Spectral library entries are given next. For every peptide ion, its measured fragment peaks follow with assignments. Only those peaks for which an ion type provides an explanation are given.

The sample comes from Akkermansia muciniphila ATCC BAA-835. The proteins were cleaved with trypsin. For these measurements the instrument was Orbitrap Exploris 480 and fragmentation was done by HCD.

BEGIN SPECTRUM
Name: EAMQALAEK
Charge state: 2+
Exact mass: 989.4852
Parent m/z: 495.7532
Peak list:
102.055  364 a1
104.053  446 imm M
129.102  999 y1-H2O
130.086  386 y1-NH3
147.113  718 y1
173.092  249 a2
258.144  468 y2-H2O
276.155  318 y2
347.191  245 y3
531.314  479 y5
659.375  314 y6
790.417  248 y7
END SPECTRUM
Certainty: probable, 90%

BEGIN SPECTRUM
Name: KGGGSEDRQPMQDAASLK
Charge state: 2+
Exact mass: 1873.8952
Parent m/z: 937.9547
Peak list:
129.102  118 y1-H2O
130.086  38 y1-NH3
147.112  98 y1
260.196  94 y2
347.229  253 y3
418.267  106 y4
472.185  37 internal PMQD
489.303  370 y5
516.240  58 b6
604.333  73 y6
631.269  185 b7
693.806  65 b13 2+
732.386  39 y7
756.337  41 b15-NH3 2+
756.832  57 b15-NH3 2+ 13C
764.838  64 b15 2+
787.367  67 b8
799.356  51 b16-H2O 2+
799.854  293 b16-NH3 2+
808.361  83 b16 2+
856.399  270 b17-NH3 2+
865.404  561 y17-NH3 2+
873.910  36 y17 2+
915.423  104 b9
916.434  104 b9 13C
929.451  786 parent-NH3 2+
929.946  999 parent-NH3 2+ 13C
960.480  83 y9
1244.635  82 y11
1386.616  127 b13
1528.678  39 b15
END SPECTRUM
Certainty: confident, 99%

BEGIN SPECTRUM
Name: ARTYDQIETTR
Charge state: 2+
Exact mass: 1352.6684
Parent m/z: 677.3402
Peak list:
112.087  55 imm R-NH3
158.092  54 y1-NH3
175.119  552 y1
211.119  262 b2-NH3
228.145  92 b2
259.140  89 y2-NH3
276.164  57 y2
312.165  59 b3-NH3
329.192  43 b3
360.186  61 y3-NH3
377.215  279 y3
489.233  63 b8 2+
506.252  97 y4
607.283  999 b5
619.340  88 y5
633.307  73 y10-NH3 2+
668.333  400 parent-H2O 2+
729.383  65 y6-H2O
730.377  73 y6-NH3
735.337  138 b6
747.400  911 y6
820.427  54 a7
848.422  150 b7
862.427  240 y7
977.469  350 b8
1025.493  187 y8
1078.531  99 b9
1108.537  53 y9-H2O
1126.533  416 y9
1151.565  58 a10
1179.565  92 b10
END SPECTRUM
Certainty: confident, 99%

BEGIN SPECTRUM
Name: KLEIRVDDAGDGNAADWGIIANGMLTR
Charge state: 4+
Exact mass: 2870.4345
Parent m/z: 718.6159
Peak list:
157.133  48 internal IA-CO
159.092  571 imm W
175.119  106 y1
185.128  45 internal IA
244.107  52 internal WG
276.166  84 y2
359.135  64 internal DWG
389.251  88 y3
438.243  57 y8 2+
485.580  58 b14 3+
520.291  58 y4
577.313  234 y5
606.813  87 b11 2+
628.632  72 b18 3+
635.326  45 b12 2+
635.827  45 b12 2+ 13C
674.328  47 y6-NH3
691.355  604 y6
714.364  84 parent-NH3 4+
727.865  275 b14 2+
745.371  102 y7-NH3
754.877  50 b15-NH3 2+
762.393  999 y7
811.899  48 b16-H2O 2+
812.383  90 b16-NH3 2+
820.897  670 b16 2+
858.456  89 y8-NH3
875.477  852 y8
933.440  97 b18-H2O 2+
933.934  125 b18-NH3 2+
942.449  619 b18 2+
942.948  793 y19-H2O 2+
969.535  64 b8
988.561  129 y9
998.991  219 b19 2+
1045.582  271 y10
1212.626  78 b11
END SPECTRUM
Certainty: confident, 99%